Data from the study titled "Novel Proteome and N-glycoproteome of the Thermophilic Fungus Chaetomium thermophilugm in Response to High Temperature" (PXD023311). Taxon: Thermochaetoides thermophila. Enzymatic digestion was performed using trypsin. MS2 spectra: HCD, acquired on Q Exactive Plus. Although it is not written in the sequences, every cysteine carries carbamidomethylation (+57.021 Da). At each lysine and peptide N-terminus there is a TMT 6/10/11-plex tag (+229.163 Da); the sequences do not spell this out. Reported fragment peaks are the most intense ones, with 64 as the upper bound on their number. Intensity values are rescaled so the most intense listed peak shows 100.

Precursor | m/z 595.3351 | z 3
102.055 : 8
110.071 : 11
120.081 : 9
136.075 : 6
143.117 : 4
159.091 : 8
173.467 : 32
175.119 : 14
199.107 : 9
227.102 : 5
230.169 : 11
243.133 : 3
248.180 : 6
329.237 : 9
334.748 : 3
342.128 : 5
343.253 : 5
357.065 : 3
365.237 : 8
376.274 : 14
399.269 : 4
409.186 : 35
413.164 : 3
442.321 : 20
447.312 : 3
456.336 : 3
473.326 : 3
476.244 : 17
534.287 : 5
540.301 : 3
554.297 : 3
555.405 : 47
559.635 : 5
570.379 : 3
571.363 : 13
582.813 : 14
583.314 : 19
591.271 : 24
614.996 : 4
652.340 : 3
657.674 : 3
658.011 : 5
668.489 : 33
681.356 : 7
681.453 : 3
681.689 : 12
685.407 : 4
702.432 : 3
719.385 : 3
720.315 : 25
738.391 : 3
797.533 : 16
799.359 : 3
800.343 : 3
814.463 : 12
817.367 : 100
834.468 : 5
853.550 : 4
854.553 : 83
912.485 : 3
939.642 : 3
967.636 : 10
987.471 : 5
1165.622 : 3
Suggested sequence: VLILEGLPEDATER (prob. 0.99)
Modified residues: only the fixed ones
Formula: C76[13C]4H135N18[15N]O26
Theoretical neutral mass: 1782.9930 Da
Matched intensity: 66%
Protein's organism: Chaetomium thermophilum
Observed mass: 1782.983 Da
Order taken from the database: A11-E13
Labelled peaks:
102.055 : 8 = Imm-E
110.071 : 11 = ?
120.081 : 9 = ?
136.075 : 6 = ?
143.117 : 4 = ?
159.091 : 8 = ?
173.467 : 32 = ?
175.119 : 14 = y1
199.107 : 9 = PE-CO internal
227.102 : 5 = PE internal
230.169 : 11 = cleaved tag
243.133 : 3 = LE internal
248.180 : 6 = ?
329.237 : 9 = b1
334.748 : 3 = ?
342.128 : 5 = PED internal
343.253 : 5 = ?
357.065 : 3 = ?
365.237 : 8 = ?
376.274 : 14 = ?
399.269 : 4 = ?
409.186 : 35 = y7++
413.164 : 3 = PEDA internal
442.321 : 20 = b2
447.312 : 3 = ?
456.336 : 3 = ?
473.326 : 3 = ?
476.244 : 17 = y4
534.287 : 5 = ?
540.301 : 3 = ?
554.297 : 3 = ?
555.405 : 47 = b3
559.635 : 5 = ?
570.379 : 3 = ?
571.363 : 13 = ?
582.813 : 14 = ?
583.314 : 19 = ?
591.271 : 24 = y5
614.996 : 4 = ?
652.340 : 3 = ?
657.674 : 3 = ?
658.011 : 5 = ?
668.489 : 33 = b4
681.356 : 7 = ?
681.453 : 3 = ?
681.689 : 12 = ?
685.407 : 4 = ?
702.432 : 3 = ?
719.385 : 3 = y13-H2O++
720.315 : 25 = y6
738.391 : 3 = ?
797.533 : 16 = b5
799.359 : 3 = y7-H2O
800.343 : 3 = y7-NH3
814.463 : 12 = ?
817.367 : 100 = y7
834.468 : 5 = ?
853.550 : 4 = ?
854.553 : 83 = b6
912.485 : 3 = ?
939.642 : 3 = a7
967.636 : 10 = b7
987.471 : 5 = y9
1165.622 : 3 = ?